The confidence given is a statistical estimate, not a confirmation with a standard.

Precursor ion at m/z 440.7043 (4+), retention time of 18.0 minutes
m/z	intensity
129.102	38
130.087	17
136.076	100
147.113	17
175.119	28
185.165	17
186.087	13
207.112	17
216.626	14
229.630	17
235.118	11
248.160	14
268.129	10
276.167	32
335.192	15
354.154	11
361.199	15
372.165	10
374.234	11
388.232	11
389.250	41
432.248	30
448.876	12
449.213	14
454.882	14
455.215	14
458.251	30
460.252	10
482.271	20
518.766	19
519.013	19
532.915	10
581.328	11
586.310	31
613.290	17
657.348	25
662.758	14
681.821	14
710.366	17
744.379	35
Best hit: YSFHGESAHSAGAPWR
Chance of being right: 0.99
Other contenders: none found
Modified residues: none; Molecular formula: C79H106N24O23; Precursor error: +1.0 ppm; Backbone bonds with an ion: 9 of 15; Protein: Aminobenzoyl-glutamate utilization protein B (CCNA_01625, A0A0H3C7W5); Position in protein: 226-241; Measured neutral mass: 1758.788 Da
Annotation:
136.076 → imm Y
175.119 → y1+
229.630 → y3++
354.154 → int(SFH-H2O)
361.199 → y2+
372.165 → int(SFH)
454.882 → y13+++
455.215 → y13+++ isotope
458.251 → y3+
532.915 → y15+++
586.310 → y5+
613.290 → y12++
657.348 → y6+
681.821 → y13++
744.379 → y7+

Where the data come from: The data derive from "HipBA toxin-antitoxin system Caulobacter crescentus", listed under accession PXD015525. Derived from Caulobacter vibrioides NA1000. Digestion of the proteins employed trypsin. Instrument used: Q Exactive. Fragmentation used: HCD.